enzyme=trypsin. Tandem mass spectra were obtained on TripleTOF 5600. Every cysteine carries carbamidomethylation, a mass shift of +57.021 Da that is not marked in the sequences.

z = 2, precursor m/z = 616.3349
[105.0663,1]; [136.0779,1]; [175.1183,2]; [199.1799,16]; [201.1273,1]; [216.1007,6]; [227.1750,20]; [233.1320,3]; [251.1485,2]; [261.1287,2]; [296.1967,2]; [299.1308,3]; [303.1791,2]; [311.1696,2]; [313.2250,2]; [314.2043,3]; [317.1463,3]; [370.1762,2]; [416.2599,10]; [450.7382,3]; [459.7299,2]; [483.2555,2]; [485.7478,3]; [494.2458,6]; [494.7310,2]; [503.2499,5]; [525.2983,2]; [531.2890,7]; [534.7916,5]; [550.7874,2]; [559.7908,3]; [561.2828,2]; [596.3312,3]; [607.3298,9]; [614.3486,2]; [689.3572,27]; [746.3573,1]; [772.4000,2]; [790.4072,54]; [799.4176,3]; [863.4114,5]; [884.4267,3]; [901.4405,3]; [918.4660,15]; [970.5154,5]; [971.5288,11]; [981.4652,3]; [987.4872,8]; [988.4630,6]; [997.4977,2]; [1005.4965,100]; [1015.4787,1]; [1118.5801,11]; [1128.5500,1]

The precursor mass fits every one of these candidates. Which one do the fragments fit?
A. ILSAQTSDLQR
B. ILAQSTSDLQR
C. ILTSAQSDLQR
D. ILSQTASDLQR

Answer: D, ILSQTASDLQR. Matched fragment ions of the b and y series: 13 for A, 10 for B, 10 for C and 15 for D.

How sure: 99%
Fragment assignments:
175.1183	y1
303.1791	y2
416.2599	y3
531.2890	y4
689.3572	y6
790.4072	y7
918.4660	y8
459.7299	y8(2+)
1005.4965	y9
503.2499	y9(2+)
1118.5801	y10
559.7908	y10(2+)
227.1750	b2
314.2043	b3
614.3486	b6
772.4000	y7-H2O
901.4405	y8-NH3
987.4872	y9-H2O
988.4630	y9-NH3
494.2458	y9-H2O(2+)
494.7310	y9-NH3(2+)
550.7874	y10-H2O(2+)
296.1967	b3-H2O
525.2983	b5-H2O
596.3312	b6-H2O
199.1799	a2
607.3298	precursor-H2O(2+)
317.1463	int(SQT)